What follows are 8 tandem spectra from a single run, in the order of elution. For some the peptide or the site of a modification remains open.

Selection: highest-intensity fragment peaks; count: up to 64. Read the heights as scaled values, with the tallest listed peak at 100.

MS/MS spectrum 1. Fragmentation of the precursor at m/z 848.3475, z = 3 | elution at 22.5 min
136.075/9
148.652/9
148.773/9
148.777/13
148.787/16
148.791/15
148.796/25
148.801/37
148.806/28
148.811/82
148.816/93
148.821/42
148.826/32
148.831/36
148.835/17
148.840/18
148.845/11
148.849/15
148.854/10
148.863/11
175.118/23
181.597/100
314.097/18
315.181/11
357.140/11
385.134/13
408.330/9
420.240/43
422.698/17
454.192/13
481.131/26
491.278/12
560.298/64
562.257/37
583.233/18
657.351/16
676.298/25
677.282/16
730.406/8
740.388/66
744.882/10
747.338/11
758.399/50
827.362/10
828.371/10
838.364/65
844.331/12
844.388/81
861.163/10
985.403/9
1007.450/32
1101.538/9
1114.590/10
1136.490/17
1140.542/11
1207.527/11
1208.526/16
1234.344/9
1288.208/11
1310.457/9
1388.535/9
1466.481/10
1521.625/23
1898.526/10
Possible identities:
* [TMTpro]-DAS[Phospho]PTPS[Phospho]TDAEYPANGSGADR (0.55)
* [TMTpro]-DAS[Phospho]PTPST[Phospho]DAEYPANGSGADR (0.40)
Positional isomers that this scan does not fully resolve.
Ions assigned under the best match:
- 136.08: imm. Y
- 175.12: y1
- 420.24: b1
- 422.70: y9(2+)
- 481.13: internal-PS[Phospho]TD
- 491.28: b2
- 560.30: b3-H3PO4
- 562.26: y6
- 657.35: b4-H3PO4
- 676.30: y7
- 747.34: y8
- 758.40: b5-H3PO4
- 827.36: y9-NH3
- 828.37: y9-NH3 M+1
- 838.36: b5-H2O
- 844.33: y16(2+)
- 844.39: y9
- 1007.45: y10
- 1136.49: y11
- 1207.53: y12
- 1208.53: y12 M+1

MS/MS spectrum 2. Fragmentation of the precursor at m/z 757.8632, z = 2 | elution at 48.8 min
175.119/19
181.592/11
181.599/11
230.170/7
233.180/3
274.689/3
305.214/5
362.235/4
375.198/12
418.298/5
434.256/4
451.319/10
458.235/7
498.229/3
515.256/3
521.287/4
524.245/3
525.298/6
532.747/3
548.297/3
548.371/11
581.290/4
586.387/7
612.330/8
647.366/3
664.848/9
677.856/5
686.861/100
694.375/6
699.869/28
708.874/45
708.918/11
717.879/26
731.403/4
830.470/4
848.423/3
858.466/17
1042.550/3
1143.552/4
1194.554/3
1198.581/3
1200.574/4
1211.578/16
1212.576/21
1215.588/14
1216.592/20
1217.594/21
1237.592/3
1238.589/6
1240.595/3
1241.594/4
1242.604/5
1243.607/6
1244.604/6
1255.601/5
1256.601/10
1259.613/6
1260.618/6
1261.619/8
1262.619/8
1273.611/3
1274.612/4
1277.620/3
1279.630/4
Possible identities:
* [TMTpro]-GYSFVTT[Phospho]AER (0.95)
Ions assigned:
- 175.12: y1
- 305.21: intact tag
- 362.24: b1
- 375.20: y3
- 458.24: y4-H3PO4
- 525.30: b2
- 612.33: b3
- 708.87: precursor-H3PO4(2+)
- 830.47: a5
- 858.47: b5
- 1042.55: b7-H3PO4

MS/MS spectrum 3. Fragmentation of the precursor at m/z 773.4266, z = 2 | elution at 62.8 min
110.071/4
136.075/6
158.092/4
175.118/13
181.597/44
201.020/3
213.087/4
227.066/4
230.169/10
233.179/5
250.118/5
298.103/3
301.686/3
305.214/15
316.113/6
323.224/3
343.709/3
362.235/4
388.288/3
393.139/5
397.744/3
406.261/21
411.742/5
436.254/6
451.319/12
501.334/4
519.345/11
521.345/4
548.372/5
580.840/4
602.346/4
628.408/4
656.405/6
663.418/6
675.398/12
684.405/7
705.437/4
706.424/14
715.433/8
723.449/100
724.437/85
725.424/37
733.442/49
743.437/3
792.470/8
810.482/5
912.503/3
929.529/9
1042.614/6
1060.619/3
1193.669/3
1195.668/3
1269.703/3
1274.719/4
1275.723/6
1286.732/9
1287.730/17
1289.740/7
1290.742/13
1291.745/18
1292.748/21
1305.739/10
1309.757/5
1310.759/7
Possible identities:
* [TMTpro]-TLHS[Phospho]PPLQLR (0.99)
Ions assigned:
- 110.07: imm. H
- 158.09: y1-NH3
- 175.12: y1
- 305.21: intact tag
- 406.26: b1
- 411.74: b5-H3PO4(2+)
- 436.25: internal-PPLQ
- 501.33: b2-H2O
- 519.35: b2
- 580.84: b8-H3PO4(2+)
- 628.41: a3
- 656.41: b3
- 706.42: y6-NH3
- 723.45: y6
- 724.44: precursor-H3PO4(2+)
- 725.42: b4-H3PO4
- 792.47: y7-H3PO4
- 929.53: y8-H3PO4
- 1042.61: y9-H3PO4

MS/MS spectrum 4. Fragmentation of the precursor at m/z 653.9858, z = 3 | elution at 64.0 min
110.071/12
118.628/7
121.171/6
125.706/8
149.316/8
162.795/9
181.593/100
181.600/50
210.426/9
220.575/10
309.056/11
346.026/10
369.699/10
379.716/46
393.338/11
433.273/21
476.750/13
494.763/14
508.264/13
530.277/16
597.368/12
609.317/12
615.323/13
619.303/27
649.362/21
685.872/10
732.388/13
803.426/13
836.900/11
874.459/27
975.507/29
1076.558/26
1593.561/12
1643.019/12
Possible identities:
* [TMTpro]-QFS[Phospho]HTTAALEEVSR (0.98)
Ions assigned:
- 110.07: imm. H
- 433.27: b1
- 494.76: b6-H3PO4(2+)
- 530.28: b7-H3PO4(2+)
- 619.30: y5
- 649.36: b3-H3PO4
- 732.39: y6
- 803.43: y7
- 874.46: y8
- 975.51: y9
- 1076.56: y10

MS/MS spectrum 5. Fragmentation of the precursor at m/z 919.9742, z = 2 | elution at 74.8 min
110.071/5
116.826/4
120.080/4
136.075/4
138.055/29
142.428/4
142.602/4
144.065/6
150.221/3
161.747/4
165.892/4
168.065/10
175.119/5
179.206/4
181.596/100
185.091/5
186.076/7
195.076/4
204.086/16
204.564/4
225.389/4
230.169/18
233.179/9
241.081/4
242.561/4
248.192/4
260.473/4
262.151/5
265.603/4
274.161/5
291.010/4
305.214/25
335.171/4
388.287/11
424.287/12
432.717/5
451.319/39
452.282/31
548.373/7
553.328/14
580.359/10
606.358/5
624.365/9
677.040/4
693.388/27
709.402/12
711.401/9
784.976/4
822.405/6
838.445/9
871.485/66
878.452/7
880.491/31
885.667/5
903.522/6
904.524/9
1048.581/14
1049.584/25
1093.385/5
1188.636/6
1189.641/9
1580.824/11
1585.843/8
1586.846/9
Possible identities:
* [TMTpro]-FTAS[Phospho]PLEEEK[TMTpro] (0.99)
Ions assigned:
- 120.08: imm. F
- 305.21: intact tag
- 424.29: a1
- 451.32: y1
- 452.28: b1
- 553.33: b2
- 580.36: y2
- 606.36: b3-H2O
- 624.37: b3
- 693.39: b4-H3PO4
- 709.40: y3
- 838.45: y4
- 903.52: b6-H3PO4
- 1048.58: y6
- 1188.64: y8-H3PO4

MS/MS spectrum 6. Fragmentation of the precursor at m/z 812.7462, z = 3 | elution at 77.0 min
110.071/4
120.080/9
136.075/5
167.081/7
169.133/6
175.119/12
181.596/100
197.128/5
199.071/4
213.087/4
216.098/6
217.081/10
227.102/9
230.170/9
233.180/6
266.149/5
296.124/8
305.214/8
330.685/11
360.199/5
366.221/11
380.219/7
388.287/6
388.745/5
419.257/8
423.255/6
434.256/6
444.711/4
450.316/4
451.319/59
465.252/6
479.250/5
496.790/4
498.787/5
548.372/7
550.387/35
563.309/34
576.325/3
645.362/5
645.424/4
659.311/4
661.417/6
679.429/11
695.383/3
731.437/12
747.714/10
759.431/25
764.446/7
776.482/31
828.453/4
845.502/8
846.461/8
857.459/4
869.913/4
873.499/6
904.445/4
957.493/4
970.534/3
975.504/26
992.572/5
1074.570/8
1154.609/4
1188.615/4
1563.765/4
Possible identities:
* [TMTpro]-NSGPVSEVNTGFS[Phospho]PEVK[TMTpro] (0.99)
Ions assigned:
- 120.08: imm. F
- 169.13: internal-PV-CO
- 197.13: internal-PV
- 199.07: internal-SE-H2O
- 216.10: internal-NT
- 217.08: internal-SE
- 227.10: internal-PE
- 305.21: intact tag
- 388.75: y4(2+)
- 419.26: b1
- 423.26: y5-H3PO4(2+)
- 451.32: y1
- 496.79: y6-H3PO4(2+)
- 550.39: y2
- 563.31: b3
- 661.42: y3-H2O
- 679.43: y3
- 731.44: a5
- 759.43: b5
- 776.48: y4
- 828.45: b6-H2O
- 845.50: y5-H3PO4
- 846.46: b6
- 957.49: b7-H2O
- 975.50: b7
- 992.57: y6-H3PO4
- 1074.57: b8
- 1188.62: b9

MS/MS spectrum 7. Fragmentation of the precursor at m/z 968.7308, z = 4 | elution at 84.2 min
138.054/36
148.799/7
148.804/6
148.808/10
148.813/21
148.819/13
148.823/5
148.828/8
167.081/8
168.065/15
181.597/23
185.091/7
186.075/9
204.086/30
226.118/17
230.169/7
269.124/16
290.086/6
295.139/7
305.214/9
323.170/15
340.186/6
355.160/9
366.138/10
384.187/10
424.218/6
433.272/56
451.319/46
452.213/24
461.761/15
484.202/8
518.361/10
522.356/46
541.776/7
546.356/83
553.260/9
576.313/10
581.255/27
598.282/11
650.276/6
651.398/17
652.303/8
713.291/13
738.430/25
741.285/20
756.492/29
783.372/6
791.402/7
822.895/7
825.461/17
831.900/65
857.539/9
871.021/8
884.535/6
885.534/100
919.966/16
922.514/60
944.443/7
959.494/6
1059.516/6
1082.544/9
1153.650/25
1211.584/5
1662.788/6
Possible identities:
* [TMTpro]-QLPLEPGNPTGQIS[Phospho]PQPAPPQEEC[Carbamidomethyl]PSSEAK[TMTpro] (0.85)
* [TMTpro]-QLPLEPGNPT[Phospho]GQISPQPAPPQEEC[Carbamidomethyl]PSSEAK[TMTpro] (0.10)
Positional isomers that this scan does not fully resolve.
Ions assigned under the best match:
- 167.08: internal-PS-H2O
- 185.09: internal-PS
- 226.12: internal-PQ
- 269.12: internal-PGN
- 305.21: intact tag
- 323.17: internal-PQP
- 340.19: internal-PLE
- 355.16: internal-PQE
- 384.19: internal-PTGQ
- 433.27: b1
- 451.32: y1
- 452.21: internal-PPQE
- 461.76: y6(2+)
- 484.20: internal-PQEE
- 518.36: a2
- 522.36: y2
- 541.78: y7(2+)
- 546.36: b2
- 581.26: internal-PPQEE
- 651.40: y3
- 738.43: y4
- 741.29: internal-PPQEEC[Carbamidomethyl]
- 756.49: b4
- 783.37: y11(2+)
- 822.90: y12-H2O(2+)
- 825.46: y5
- 831.90: y12(2+)
- 857.54: a5
- 885.53: b5
- 922.51: y6
- 1082.54: y7
- 1153.65: b8
- 1211.58: y8
- 1662.79: y12

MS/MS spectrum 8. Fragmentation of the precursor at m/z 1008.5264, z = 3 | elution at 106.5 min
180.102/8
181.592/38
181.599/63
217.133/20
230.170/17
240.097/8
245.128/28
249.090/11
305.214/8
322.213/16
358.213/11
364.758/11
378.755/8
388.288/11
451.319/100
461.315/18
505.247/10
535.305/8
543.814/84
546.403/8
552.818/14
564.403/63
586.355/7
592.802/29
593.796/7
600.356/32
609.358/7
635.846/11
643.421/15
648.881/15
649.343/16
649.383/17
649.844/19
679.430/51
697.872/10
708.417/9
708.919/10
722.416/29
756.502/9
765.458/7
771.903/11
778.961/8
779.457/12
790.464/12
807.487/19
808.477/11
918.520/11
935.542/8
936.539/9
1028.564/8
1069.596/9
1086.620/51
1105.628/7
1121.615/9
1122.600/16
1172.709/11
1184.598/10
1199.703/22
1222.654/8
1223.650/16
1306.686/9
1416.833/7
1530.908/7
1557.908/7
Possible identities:
* [TMTpro]-RLS[Phospho]LSQDLPFLM[Oxidation]TGEQQDLK[TMTpro] (0.99)
Ions assigned:
- 217.13: internal-PF-CO
- 245.13: internal-PF
- 249.09: internal-M[Oxidation]T
- 305.21: intact tag
- 322.21: b3-H3PO4(2+)
- 358.21: internal-LPF
- 378.76: b4-H3PO4(2+)
- 451.32: y1
- 461.32: b1
- 505.25: internal-PFLM[Oxidation]
- 543.81: b7-H3PO4(2+)
- 546.40: a2
- 564.40: y2
- 592.80: b7(2+)
- 600.36: b8-H3PO4(2+)
- 643.42: b3-H3PO4
- 648.88: b9-H3PO4(2+)
- 649.34: b8(2+)
- 649.38: b9-H3PO4(2+) M+1
- 649.84: b8(2+) M+1
- 679.43: y3
- 697.87: b9(2+)
- 722.42: b10-H3PO4(2+)
- 756.50: b4-H3PO4
- 778.96: b11-H3PO4(2+)
- 779.46: b11-H3PO4(2+) M+1
- 790.46: y4-NH3
- 807.49: y4
- 918.52: y5-NH3
- 935.54: y5
- 936.54: y5 M+1
- 1086.62: b7-H3PO4
- 1121.62: y7
- 1184.60: b7
- 1199.70: b8-H3PO4
- 1222.65: y8

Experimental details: The sample analysed here came from Mus musculus. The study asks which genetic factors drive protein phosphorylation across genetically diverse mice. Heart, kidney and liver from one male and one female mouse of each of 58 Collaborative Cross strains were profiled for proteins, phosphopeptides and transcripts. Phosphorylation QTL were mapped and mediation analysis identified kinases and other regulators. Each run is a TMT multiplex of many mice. Recorded for this sample: strain: Collaborative Cross strains (mixed in multiplex); material: heart; treatment: fasted 6 hours; extract: Fe-NTA phosphopeptide enrichment; multiplexed samples: male and female mice of 58 Collaborative Cross strains plus pooled reference. Protein cleavage by trypsin. Peptides were fragmented with HCD.